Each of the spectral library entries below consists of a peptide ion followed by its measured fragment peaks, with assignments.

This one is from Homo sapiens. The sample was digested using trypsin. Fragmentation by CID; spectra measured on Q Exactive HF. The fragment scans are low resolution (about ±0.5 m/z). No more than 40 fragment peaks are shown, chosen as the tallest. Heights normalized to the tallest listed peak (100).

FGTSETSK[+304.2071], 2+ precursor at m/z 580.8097
- 375.13[5%] <b4-H2O>
- 392.83[6%]
- 419.22[8%]
- 451.31[47%] <y1>
- 469.86[8%] <y6-H2O 2+>
- 478.81[7%] <y6 2+>
- 486.15[16%]
- 504.24[19%] <b5-H2O>
- 510.52[6%]
- 522.23[18%] <b5>
- 523.73[8%]
- 532.26[6%]
- 538.35[63%] <y2>
- 539.39[7%] <y2 13C>
- 542.81[6%]
- 545.21[6%]
- 546.03[8%]
- 548.90[12%]
- 549.82[11%]
- 559.90[6%]
- 561.04[8%]
- 562.86[62%]
- 566.18[6%]
- 568.83[8%]
- 570.05[6%]
- 571.87[100%] <precursor-H2O 2+>
- 574.78[8%]
- 587.19[8%]
- 605.18[17%] <b6-H2O>
- 623.21[8%] <b6>
- 639.41[83%] <y3>
- 640.37[7%] <y3 13C>
- 692.29[9%] <b7-H2O>
- 710.24[7%] <b7>
- 728.46[7%]
- 768.42[17%] <y4>
- 790.73[6%]
- 791.87[7%]
- 792.71[7%]
- 855.43[13%] <y5>
Certainty: 0.99

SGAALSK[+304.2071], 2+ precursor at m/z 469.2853
- 171.09[1%]
- 216.17[5%] <b3>
- 242.11[2%]
- 259.16[2%] <a4>
- 269.12[4%] <b4-H2O>
- 287.19[13%] <b4>
- 336.26[1%]
- 338.23[5%]
- 339.22[3%]
- 352.81[2%] <y4-H2O 2+>
- 355.21[3%]
- 356.19[3%]
- 361.78[3%] <y4 2+>
- 372.23[12%] <a5>
- 382.20[11%] <b5-H2O>
- 394.74[2%]
- 397.34[2%]
- 400.20[53%] <b5>
- 401.26[4%] <b5 13C>
- 422.16[1%]
- 424.20[1%]
- 442.27[1%]
- 451.32[43%] <y1>
- 452.59[9%]
- 453.67[2%]
- 459.23[1%]
- 460.34[26%] <precursor-H2O 2+>
- 485.25[1%]
- 487.25[12%] <b6>
- 520.30[1%]
- 528.96[3%]
- 537.51[2%]
- 538.33[100%] <y2>
- 539.30[6%] <y2 13C>
- 567.35[1%]
- 600.34[4%]
- 633.45[1%]
- 651.42[21%] <y3>
- 652.35[2%] <y3 13C>
- 722.40[3%] <y4>
Certainty: 0.99

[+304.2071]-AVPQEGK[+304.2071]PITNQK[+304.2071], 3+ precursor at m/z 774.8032
- 348.27[7%] <a1>
- 376.24[30%] <b1>
- 447.32[5%] <a2>
- 451.30[10%] <y1>
- 475.35[46%] <b2>
- 554.92[5%]
- 585.41[9%]
- 646.03[7%]
- 659.90[71%] <b7 2+>
- 661.03[7%]
- 693.42[11%] <y3>
- 747.42[16%] <y8 2+>
- 748.24[7%]
- 756.41[6%]
- 757.35[6%]
- 765.04[16%] <b9 2+>
- 765.89[7%]
- 794.46[17%] <y4>
- 795.37[5%] <y4 13C>
- 815.57[6%] <b10 2+>
- 829.43[13%] <b5>
- 844.50[13%]
- 845.65[8%]
- 872.67[8%] <b11 2+>
- 915.71[6%] <y11-H2O 2+>
- 924.65[100%] <y11 2+>
- 925.56[8%]
- 936.64[10%] <b12 2+>
- 974.18[20%] <y12 2+>
- 1004.60[63%] <y6>
- 1005.56[16%] <y6 13C>
- 1045.85[6%]
- 1047.22[15%]
- 1074.83[6%]
- 1075.76[6%]
- 1081.44[41%]
- 1082.37[44%]
- 1083.33[36%]
- 1084.31[83%]
- 1085.20[9%]
Certainty: 0.99

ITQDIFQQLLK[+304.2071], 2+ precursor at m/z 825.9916
- 451.34[100%] <y1>
- 452.37[9%] <y1 13C>
- 458.14[7%] <b4>
- 564.42[72%] <y2>
- 565.25[11%] <y2 13C>
- 571.30[12%] <b5>
- 667.39[7%]
- 677.47[34%] <y3>
- 708.50[7%]
- 718.45[12%] <b6>
- 736.11[9%]
- 745.47[8%]
- 746.59[8%]
- 750.59[9%]
- 760.50[7%] <y10-H2O 2+>
- 782.37[7%]
- 790.20[8%]
- 794.44[21%]
- 795.22[9%]
- 803.10[7%]
- 804.44[13%]
- 805.51[25%] <y4>
- 806.54[7%] <y4 13C>
- 808.41[78%]
- 809.54[13%]
- 817.11[30%] <precursor-H2O 2+>
- 846.36[13%] <b7>
- 933.62[28%] <y5>
- 956.49[7%] <b8-H2O>
- 974.43[19%] <b8>
- 975.38[11%] <b8 13C>
- 1069.54[12%] <b9-H2O>
- 1070.61[12%] <b9-NH3>
- 1080.60[32%] <y6>
- 1087.54[47%] <b9>
- 1088.62[14%] <b9 13C>
- 1182.70[9%] <b10-H2O>
- 1183.55[7%]
- 1200.66[50%] <b10>
- 1201.62[16%] <b10 13C>
Certainty: 0.99

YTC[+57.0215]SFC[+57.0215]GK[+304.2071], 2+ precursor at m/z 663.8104
- 407.15[17%] <b3-H2O>
- 408.22[7%]
- 421.11[8%]
- 425.13[7%] <b3>
- 451.31[39%] <y1>
- 494.14[7%] <b4-H2O>
- 508.31[98%] <y2>
- 509.31[7%] <y2 13C>
- 522.81[7%] <y6-H2O 2+>
- 531.88[71%] <y6 2+>
- 550.24[6%]
- 582.31[8%] <y7 2+>
- 607.46[27%]
- 609.39[11%]
- 623.24[14%]
- 628.17[11%]
- 628.81[100%]
- 631.44[15%]
- 641.24[33%] <b5-H2O>
- 642.14[8%] <b5-H2O 13C>
- 645.87[16%]
- 649.11[12%]
- 651.54[6%]
- 654.91[39%] <precursor-H2O 2+>
- 657.61[6%]
- 668.30[7%] <y3>
- 720.37[30%]
- 783.20[6%]
- 801.19[17%] <b6-H2O>
- 815.40[38%] <y4>
- 816.39[7%] <y4 13C>
- 819.32[16%] <b6>
- 876.40[13%] <b7>
- 902.45[31%] <y5>
- 903.48[6%] <y5 13C>
- 1166.61[11%]
- 1168.67[6%]
- 1169.63[19%]
- 1170.60[8%]
- 1171.69[15%]
Certainty: 0.99